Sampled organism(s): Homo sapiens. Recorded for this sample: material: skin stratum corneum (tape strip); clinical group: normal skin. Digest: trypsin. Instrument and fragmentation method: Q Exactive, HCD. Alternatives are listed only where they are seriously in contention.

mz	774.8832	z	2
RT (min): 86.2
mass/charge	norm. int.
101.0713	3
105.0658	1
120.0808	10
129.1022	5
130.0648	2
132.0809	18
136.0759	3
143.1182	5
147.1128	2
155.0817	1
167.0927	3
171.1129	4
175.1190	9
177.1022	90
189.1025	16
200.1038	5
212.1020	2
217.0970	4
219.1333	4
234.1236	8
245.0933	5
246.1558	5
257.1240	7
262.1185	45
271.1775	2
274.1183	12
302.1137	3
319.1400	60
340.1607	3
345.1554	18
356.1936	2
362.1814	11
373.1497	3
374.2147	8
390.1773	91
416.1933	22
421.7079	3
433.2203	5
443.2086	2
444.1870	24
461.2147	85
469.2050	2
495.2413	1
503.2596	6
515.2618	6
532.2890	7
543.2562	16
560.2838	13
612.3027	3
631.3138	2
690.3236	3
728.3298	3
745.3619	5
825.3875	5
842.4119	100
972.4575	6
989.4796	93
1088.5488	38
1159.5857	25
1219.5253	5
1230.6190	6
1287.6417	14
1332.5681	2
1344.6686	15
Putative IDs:
  (cam)-FGGAAVFPNQEQAR, probability 75%
Observed mass: 1547.752 Da
Ions assigned:
- y1, 175.1190
- y2, 246.1558
- y3, 374.2147
- y4, 503.2596
- y5, 631.3138
- y6, 745.3619
- y7, 842.4119
- y7(2+), 421.7079
- y8, 989.4796
- y8(2+), 495.2413
- y9, 1088.5488
- y10, 1159.5857
- y11, 1230.6190
- y12, 1287.6417
- y13, 1344.6686
- b2, 262.1185
- b3, 319.1400
- b4, 390.1773
- b5, 461.2147
- b6, 560.2838
- y6-NH3, 728.3298
- y7-NH3, 825.3875
- y8-NH3, 972.4575
- b5-H2O, 443.2086
- a1, 177.1022
- a2, 234.1236
- a4, 362.1814
- a5, 433.2203
- a6, 532.2890
- int. AV-CO, 143.1182
- int. AV, 171.1129
- int. QA, 200.1038
- int. PN, 212.1020
- int. GGAA, 257.1240
- int. PNQ, 340.1607
- int. PNQE, 469.2050
- imm(Q), 101.0713
- imm(F), 120.0808